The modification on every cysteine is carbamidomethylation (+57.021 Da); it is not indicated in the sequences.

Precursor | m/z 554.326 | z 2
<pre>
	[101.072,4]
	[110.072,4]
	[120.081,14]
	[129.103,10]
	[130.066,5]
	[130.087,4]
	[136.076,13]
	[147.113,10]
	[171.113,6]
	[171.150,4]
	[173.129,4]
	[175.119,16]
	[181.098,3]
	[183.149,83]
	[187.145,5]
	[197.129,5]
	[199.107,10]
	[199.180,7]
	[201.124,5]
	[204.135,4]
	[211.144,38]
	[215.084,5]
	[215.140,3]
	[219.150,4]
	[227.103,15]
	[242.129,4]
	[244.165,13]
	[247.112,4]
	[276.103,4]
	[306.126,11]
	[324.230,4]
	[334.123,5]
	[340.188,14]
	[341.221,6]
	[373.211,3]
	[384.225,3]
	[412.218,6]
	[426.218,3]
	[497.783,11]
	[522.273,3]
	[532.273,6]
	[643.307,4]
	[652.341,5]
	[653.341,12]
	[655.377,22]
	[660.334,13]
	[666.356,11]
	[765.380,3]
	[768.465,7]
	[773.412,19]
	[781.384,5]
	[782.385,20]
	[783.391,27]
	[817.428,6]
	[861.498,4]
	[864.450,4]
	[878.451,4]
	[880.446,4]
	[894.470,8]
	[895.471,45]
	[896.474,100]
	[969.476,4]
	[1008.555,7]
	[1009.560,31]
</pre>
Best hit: LPEIPSNIPK (confidence 0.99)
Modifications: none | Theoretical neutral mass: 1106.6336 Da | Cleavages seen: 6 of 9
Identified fragments:
y1-18 129.103
y1-17 130.087
y1 147.113
a2 183.149
b2 211.144
y2 244.165
b3 340.188
int(IPSN) 412.218
y9(2+) 497.783
y6 655.377
y7 768.465

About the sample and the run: Digest: trypsin. The method of fragmentation was HCD.